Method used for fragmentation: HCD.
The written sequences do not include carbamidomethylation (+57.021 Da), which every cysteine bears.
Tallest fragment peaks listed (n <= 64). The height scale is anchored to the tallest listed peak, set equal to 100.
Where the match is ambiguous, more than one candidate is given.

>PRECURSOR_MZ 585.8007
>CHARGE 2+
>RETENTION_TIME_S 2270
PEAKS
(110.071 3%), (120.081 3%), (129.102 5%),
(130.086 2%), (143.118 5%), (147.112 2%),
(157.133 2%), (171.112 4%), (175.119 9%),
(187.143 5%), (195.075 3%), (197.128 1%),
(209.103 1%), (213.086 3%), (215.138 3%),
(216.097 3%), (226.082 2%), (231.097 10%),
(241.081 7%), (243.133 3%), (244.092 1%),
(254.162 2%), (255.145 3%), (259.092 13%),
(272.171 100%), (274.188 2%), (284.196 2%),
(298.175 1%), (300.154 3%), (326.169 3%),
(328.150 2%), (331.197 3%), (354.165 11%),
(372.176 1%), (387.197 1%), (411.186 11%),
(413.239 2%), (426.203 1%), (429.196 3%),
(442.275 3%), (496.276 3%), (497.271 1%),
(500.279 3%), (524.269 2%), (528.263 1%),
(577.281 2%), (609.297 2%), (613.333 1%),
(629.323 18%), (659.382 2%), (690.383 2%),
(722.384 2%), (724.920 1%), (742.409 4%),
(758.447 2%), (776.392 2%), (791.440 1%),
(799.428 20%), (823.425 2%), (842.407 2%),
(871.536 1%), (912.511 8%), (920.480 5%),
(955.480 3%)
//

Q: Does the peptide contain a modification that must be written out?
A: None.

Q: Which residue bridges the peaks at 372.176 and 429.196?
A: The spacing of 57.020 matches glycine (G), whose residue mass is 57.021.

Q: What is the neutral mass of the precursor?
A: 1169.587 Da, found by subtracting 1.00728 from the m/z and multiplying the difference by 2.

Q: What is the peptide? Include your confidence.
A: EELGIELDPR
Posterior probability: 99%

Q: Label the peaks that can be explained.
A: 175.12 y1, 272.17 y2, 387.20 y3, 500.28 y4, 629.32 y5, 742.41 y6, 799.43 y7, 912.51 y8, 259.09 b2, 372.18 b3, 429.20 b4, 254.16 y2-18, 255.15 y2-17, 241.08 b2-18, 354.17 b3-18, 411.19 b4-18, 524.27 b5-18, 231.10 a2, 143.12 internal-LG-28, 171.11 internal-LG, 213.09 internal-DP, 215.14 internal-EL-28, 243.13 internal-EL, 284.20 internal-LGI, 300.15 internal-ELG, 326.17 internal-LDP, 413.24 internal-ELGI

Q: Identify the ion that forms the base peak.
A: m/z 272.171 is y2: the last 2 residues (PR), charge 1+.

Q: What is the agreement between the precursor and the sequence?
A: A theoretical m/z of 585.8037 puts the error at -5.1 ppm.

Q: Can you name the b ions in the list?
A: b2, b3 and b4.